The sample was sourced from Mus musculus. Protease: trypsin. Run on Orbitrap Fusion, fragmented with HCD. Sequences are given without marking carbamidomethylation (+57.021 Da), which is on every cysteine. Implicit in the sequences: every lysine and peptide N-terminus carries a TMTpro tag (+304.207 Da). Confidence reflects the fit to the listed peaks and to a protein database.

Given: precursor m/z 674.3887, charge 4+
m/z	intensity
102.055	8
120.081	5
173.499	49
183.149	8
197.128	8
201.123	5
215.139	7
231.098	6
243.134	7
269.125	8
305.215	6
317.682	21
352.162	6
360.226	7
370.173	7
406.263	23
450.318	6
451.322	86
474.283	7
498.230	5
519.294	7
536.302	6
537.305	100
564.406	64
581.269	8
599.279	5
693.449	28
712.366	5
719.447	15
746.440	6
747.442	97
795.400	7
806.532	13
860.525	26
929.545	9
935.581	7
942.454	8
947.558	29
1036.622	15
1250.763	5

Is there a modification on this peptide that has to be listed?
None.

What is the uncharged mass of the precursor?
It comes to 2693.526 Da, via (m/z − 1.00728) × 4.

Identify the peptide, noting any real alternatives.
TMPILSPGNTQTLTELELK (confident)

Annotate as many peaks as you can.
| m/z | ion |
|---|---|
| 451.322 | y1 |
| 564.406 | y2 |
| 693.449 | y3 |
| 806.532 | y4 |
| 935.581 | y5 |
| 1036.622 | y6 |
| 1250.763 | y8 |
| 406.263 | b1 |
| 537.305 | b2 |
| 747.442 | b4 |
| 860.525 | b5 |
| 947.558 | b6 |
| 519.294 | b2-H2O |
| 929.545 | b6-H2O |
| 719.447 | a4 |
| 197.128 | TL-H2O internal |
| 201.123 | LS internal |
| 215.139 | TL internal |
| 231.098 | TE internal |
| 243.134 | EL internal |
| 269.125 | PGN internal |
| 370.173 | PGNT internal |
| 498.230 | PGNTQ internal |
| 599.279 | PGNTQT internal |
| 102.055 | imm E |
| 305.215 | whole tag |

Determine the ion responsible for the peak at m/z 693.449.
At m/z 693.449: y3, corresponding to the last 3 residues (ELK), charge 1+.

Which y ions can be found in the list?
y1, y2, y3, y4, y5, y6 and y8.